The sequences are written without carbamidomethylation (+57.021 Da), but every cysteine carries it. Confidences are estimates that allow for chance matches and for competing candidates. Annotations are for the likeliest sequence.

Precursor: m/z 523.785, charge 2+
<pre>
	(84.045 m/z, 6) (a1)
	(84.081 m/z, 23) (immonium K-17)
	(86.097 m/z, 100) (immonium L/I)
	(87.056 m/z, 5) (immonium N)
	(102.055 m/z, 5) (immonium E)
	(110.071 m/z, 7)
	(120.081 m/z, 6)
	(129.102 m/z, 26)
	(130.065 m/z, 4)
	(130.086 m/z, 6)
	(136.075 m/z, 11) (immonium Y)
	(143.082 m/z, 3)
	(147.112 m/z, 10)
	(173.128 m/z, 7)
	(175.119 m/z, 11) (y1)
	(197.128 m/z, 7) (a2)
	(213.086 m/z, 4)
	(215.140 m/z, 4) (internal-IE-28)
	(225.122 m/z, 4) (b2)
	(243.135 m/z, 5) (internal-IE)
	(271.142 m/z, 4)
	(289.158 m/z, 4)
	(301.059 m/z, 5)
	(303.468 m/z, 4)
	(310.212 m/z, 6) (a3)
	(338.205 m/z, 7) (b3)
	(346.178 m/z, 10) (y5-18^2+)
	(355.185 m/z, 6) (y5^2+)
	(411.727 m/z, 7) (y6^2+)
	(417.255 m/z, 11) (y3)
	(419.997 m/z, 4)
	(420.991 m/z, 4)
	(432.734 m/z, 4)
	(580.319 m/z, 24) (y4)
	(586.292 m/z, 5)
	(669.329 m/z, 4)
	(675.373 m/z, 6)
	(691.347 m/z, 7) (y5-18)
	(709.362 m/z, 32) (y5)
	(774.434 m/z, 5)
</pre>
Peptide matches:
1. (pyro)-QLIEYNKR	confident
Source protein: Metal-dependent carboxypeptidase (BATR1942_08895, A0ABN3ZD92)
Protein positions: 135-142
Protein's organism: Bacillus atrophaeus
Neutral mass: 1045.555 Da
Residues the ladder does not order: Q1-L2, N6-K7

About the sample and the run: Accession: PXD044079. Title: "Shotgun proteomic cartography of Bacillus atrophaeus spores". Organism(s): Bacillus atrophaeus ATCC 9372. Experimental condition: strain: ATCC 9372; material: spores; extract: SDS-PAGE single band, trypsin digest. Digestion: trypsin. Spectra from Q Exactive HF.